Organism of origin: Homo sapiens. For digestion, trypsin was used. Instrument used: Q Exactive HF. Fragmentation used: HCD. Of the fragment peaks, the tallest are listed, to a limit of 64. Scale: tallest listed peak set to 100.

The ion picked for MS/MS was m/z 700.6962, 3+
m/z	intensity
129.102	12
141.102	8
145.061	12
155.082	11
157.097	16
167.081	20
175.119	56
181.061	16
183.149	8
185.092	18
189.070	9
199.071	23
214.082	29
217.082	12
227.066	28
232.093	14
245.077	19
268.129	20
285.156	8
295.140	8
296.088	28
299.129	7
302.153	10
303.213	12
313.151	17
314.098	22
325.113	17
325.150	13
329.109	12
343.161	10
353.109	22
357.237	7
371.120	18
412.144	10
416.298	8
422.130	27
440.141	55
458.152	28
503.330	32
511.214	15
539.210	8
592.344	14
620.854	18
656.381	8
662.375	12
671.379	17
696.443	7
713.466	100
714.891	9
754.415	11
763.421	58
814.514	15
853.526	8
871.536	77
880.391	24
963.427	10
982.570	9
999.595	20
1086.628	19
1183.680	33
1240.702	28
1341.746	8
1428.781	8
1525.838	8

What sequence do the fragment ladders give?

For precursor m/z 700.6962 and charge 3+: neutral mass 2099.067 Da.

The y-ion series, read from the C-terminus, with a start of 19.018 (water plus a proton):
y1 175.119: +156.101 = R
y2 303.213: +128.094 = K
y3 416.298: +113.085 = L/I
y4 503.330: +87.032 = S
y6 713.466: +210.136 = a gap that fits L/I + P (order open)
y7 814.514: +101.048 = T
y8 871.536: +57.022 = G
y9 999.595: +128.059 = Q
y10 1086.628: +87.033 = S
y11 1183.680: +97.052 = P
y12 1240.702: +57.022 = G
y13 1341.746: +101.044 = T
y14 1428.781: +87.035 = S
y15 1525.838: +97.057 = P
MH+ minus the last y ion: 574.24 = residues not identified by this step

That gives <574.24>PSTGPSQGT<210.136>SLKR; these steps do not settle the rest. I and L are not distinguished.

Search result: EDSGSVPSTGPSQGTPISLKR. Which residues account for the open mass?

574.24 Da is EDSGSV, whose residues add up to 574.223.
210.136 Da is PI, whose residues add up to 210.137.
Its calculated mass is 2099.049 Da, and the precursor gives 2099.067.

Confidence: 99%
Labelled peaks: 145.061 [internal-SG]; 155.082 [internal-GP]; 157.097 [internal-PS-CO]; 167.081 [internal-PS-H2O]; 175.119 [y1]; 185.092 [internal-PS]; 214.082 [internal-SGS-H2O]; 217.082 [a2]; 227.066 [b2-H2O]; 232.093 [internal-SGS]; 245.077 [b2]; 295.140 [internal-PSQ-H2O]; 303.213 [y2]; 313.151 [internal-PSQ]; 314.098 [b3-H2O]; 343.161 [internal-PSTG]; 357.237 [y6++]; 371.120 [b4-H2O]; 416.298 [y3]; 458.152 [b5-H2O]; 503.330 [y4]; 592.344 [y11++]; 620.854 [y12++]; 662.375 [y13-H2O++]; 671.379 [y13++]; 696.443 [y6-NH3]; 713.466 [y6]; 714.891 [y14++]; 754.415 [y15-H2O++]; 763.421 [y15++]; 814.514 [y7]; 853.526 [y8-H2O]; 871.536 [y8]; 982.570 [y9-NH3]; 999.595 [y9]; 1086.628 [y10]; 1183.680 [y11]; 1240.702 [y12]; 1341.746 [y13]; 1428.781 [y14]; 1525.838 [y15]